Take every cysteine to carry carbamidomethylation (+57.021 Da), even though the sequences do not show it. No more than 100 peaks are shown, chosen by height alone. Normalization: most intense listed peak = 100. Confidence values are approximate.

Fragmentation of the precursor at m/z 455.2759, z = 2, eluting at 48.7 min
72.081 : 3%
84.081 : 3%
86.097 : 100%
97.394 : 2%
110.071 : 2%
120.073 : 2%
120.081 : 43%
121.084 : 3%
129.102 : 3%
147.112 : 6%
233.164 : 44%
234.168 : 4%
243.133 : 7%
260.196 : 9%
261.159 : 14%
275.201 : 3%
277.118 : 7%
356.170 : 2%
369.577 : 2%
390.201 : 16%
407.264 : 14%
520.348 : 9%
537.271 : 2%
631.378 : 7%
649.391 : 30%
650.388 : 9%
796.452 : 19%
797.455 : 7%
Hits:
  LFEIFLK 99%
Elemental formula: C47H72N8O10; Calculated monoisotopic mass: 908.5371 Da; Precursor mass error: +0.1 ppm; Share of listed intensity explained: 93%; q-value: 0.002; Precursor neutral mass: 908.537 Da
Peak identities: 84.081 immonium K-NH3 | 86.097 immonium L/I | 120.081 immonium F | 121.084 immonium F M+1 | 129.102 y1-H2O | 147.112 y1 | 233.164 a2 | 234.168 a2 M+1 | 243.133 internal EI | 260.196 y2 | 261.159 b2 | 277.118 internal FE | 390.201 b3 | 407.264 y3 | 520.348 y4 | 537.271 internal FEIF | 631.378 y5-H2O | 649.391 y5 | 796.452 y6 | 797.455 y6 M+1

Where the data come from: The sample: material: salivary glands (mature females); extract: soluble protein, trypsin digest. Enzyme: trypsin. Instrument: Q Exactive Plus.